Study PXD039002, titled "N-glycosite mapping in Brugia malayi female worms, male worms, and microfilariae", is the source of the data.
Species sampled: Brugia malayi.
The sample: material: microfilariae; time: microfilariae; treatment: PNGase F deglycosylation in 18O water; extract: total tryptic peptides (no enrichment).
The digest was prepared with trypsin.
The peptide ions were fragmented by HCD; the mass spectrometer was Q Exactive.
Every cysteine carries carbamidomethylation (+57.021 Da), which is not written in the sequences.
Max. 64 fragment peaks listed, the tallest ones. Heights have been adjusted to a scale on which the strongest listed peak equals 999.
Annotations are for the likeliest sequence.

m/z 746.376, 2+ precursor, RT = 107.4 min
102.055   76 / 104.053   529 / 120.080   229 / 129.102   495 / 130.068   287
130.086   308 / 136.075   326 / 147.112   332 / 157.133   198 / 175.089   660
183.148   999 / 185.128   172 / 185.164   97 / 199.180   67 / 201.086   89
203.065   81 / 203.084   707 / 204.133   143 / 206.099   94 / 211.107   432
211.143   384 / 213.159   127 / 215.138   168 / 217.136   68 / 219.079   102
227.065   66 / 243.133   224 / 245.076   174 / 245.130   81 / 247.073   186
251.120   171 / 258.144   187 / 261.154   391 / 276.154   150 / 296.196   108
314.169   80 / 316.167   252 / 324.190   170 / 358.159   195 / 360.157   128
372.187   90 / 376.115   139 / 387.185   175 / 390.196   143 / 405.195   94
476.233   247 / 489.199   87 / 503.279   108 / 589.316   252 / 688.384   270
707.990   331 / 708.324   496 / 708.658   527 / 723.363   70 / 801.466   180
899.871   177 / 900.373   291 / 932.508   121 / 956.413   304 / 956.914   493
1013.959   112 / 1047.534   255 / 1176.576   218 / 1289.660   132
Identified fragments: 102.055 -> E immonium; 104.053 -> M immonium; 129.102 -> y1-H2O; 130.086 -> y1-NH3; 147.112 -> y1; 175.089 -> a2; 203.084 -> b2; 258.144 -> y2-H2O; 276.154 -> y2; 314.169 -> int. ALE; 316.167 -> b3; 358.159 -> int. LED; 360.157 -> int. DMI; 376.115 -> int. EDM; 387.185 -> y3-H2O; 405.195 -> y3; 476.233 -> y4; 489.199 -> int. LEDM; 589.316 -> y5; 688.384 -> y6; 801.466 -> y7; 932.508 -> y8; 1047.534 -> y9; 1176.576 -> y10; 1289.660 -> y11
Call: MALEDMIVLAEEK
Conf.: near certain
Not ruled out: none found
Mods: none
Chemical formula: C64H110N14O22S2
Share of listed intensity explained: 42%
Backbone bonds with an ion: 11 of 12
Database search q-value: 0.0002
Source protein: T-complex protein 1 subunit gamma (bma-cct-3, A0A0K0IYP4)
Species: Brugia malayi
Neutral mass: 1490.737 Da
Residues the ladder does not order: M1-A2